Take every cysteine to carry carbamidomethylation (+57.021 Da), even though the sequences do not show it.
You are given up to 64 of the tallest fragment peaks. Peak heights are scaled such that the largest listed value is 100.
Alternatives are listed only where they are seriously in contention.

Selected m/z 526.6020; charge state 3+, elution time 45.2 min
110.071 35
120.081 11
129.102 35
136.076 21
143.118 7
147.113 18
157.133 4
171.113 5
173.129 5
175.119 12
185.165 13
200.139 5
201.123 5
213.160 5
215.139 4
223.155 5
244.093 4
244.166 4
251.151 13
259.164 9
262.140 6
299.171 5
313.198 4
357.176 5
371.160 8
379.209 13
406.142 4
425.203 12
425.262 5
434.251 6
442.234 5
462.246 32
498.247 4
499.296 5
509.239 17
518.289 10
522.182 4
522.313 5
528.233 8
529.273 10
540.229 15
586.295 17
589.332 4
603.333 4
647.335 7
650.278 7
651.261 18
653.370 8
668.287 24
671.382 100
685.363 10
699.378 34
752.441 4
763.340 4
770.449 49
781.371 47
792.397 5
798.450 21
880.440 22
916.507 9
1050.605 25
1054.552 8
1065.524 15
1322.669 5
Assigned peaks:
175.119 → y_1
425.262 → y_3
1065.524 → y_10
1322.669 → y_13
110.071 → immonium H
120.081 → immonium F
Best candidate: ASPGSIGGFGANHHLR
ID confidence: 0.35
Not ruled out: n/a
Observed mass: 1576.784 Da

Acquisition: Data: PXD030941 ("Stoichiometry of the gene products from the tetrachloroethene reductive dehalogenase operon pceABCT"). Digestion: trypsin. Spectrometer: Orbitrap Exploris 480.